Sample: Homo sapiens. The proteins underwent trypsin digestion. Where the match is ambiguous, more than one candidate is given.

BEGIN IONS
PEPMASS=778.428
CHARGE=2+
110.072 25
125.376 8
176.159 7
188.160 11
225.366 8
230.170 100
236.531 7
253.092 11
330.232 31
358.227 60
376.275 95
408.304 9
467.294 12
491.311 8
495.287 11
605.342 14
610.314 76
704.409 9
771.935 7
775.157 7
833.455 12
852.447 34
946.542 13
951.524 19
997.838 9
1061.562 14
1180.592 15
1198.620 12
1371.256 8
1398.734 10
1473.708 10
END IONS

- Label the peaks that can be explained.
  y1 +K[TMT6plex] 376.275; y2 +D 491.311; y3 +N 605.342; y4 +V 704.409; y5 +E 833.455; y6 +L 946.542; y7 +D 1061.562; y8 +H 1198.620; b1 +[TMT6plex]-Q 358.227; b2 +H 495.287; b3 +D 610.314; b5 +LE 852.447; b6 +V 951.524; b8 +ND 1180.592; a1 330.232; a2 467.294; int HD 253.092; immonium H 110.072; whole tag 230.170

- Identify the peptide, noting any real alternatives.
  [TMT6plex]-QHDLEVNDK[TMT6plex]
How sure: 0.99

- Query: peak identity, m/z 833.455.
  The ion at m/z 833.455 is y5, corresponding to the last 5 residues (EVNDK), charge 1+.